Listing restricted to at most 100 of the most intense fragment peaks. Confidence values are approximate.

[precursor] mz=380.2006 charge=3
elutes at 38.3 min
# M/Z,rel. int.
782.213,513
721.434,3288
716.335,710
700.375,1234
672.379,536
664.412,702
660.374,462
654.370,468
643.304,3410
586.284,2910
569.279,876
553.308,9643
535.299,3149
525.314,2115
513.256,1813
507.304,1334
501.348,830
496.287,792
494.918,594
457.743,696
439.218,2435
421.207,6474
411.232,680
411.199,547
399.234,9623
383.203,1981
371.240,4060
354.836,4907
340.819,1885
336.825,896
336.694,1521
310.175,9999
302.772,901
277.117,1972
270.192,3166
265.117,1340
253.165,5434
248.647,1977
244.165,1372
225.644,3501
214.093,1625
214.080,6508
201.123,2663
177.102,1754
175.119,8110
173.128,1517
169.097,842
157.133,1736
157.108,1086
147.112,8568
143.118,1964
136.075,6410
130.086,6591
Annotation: y1 (147.112) | y2 (310.175) | y3 (439.218) | y4 (586.284) | y5 (643.304) | y8++ (513.256) | b2 (270.192) | b3 (399.234) | b4 (496.287) | b4++ (248.647) | b5 (553.308) | b6 (700.375) | y1-NH3 (130.086) | y3-H2O (421.207) | b2-NH3 (253.165) | b5-H2O (535.299) | a3 (371.240) | a5 (525.314) | a6 (672.379) | int(FE) (277.117) | int(REP) (383.203) | Imm-Y (136.075)
Best hit: LREPGFEYK
Probability correct: 99%
PTMs: none
Formula: C53H79N13O15
Monoisotopic mass: 1137.5819 Da
Error: -1.7 ppm
Intensity explained: 63%
Precursor neutral mass: 1137.580 Da

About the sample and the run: Enzyme: trypsin. Recorded on Q Exactive.